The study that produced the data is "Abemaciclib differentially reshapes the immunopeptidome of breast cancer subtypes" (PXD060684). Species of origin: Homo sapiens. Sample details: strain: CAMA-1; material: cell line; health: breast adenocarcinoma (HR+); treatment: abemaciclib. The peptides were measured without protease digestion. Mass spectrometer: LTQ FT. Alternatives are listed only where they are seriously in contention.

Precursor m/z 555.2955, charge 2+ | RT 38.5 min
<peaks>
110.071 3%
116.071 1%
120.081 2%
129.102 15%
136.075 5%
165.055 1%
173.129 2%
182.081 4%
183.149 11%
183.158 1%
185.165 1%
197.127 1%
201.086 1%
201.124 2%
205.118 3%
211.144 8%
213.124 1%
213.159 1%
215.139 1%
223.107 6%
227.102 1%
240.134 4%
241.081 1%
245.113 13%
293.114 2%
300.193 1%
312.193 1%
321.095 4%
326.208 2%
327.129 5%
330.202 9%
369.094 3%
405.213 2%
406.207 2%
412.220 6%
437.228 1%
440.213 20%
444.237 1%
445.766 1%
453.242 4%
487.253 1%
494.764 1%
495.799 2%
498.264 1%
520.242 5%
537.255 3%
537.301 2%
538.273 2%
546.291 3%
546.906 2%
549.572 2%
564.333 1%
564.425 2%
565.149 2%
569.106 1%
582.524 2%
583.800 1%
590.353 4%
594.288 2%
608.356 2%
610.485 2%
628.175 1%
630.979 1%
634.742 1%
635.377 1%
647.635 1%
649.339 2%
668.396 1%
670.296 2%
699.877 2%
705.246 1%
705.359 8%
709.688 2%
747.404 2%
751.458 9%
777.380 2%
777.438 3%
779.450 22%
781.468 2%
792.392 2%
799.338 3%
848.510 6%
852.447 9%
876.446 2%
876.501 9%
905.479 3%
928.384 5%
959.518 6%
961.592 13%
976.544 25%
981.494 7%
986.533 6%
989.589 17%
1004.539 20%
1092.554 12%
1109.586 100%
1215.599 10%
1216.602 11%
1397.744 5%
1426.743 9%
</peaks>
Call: KEFDGKSLVS
Conf.: confident
Alternative assignments: -
Modified residues: none
Molecular formula: C49H80N12O17
Calculated monoisotopic mass: 1108.5764 Da
Explained intensity: 39%
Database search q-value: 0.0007
Precursor neutral mass: 1108.576 Da
Peak annotations:
120.081 immonium F
205.118 y2+
240.134 b2-H2O+
300.193 y3-H2O+
405.213 b3+
444.237 b8-H2O++
453.242 b8++
520.242 b4+
546.291 precursor-H2O++
590.353 y6+
705.359 b6+
792.392 b7+
852.447 y8+
905.479 b8+
976.544 a9+
981.494 y9+
986.533 b9-H2O+
1004.539 b9+
1109.586 precursor+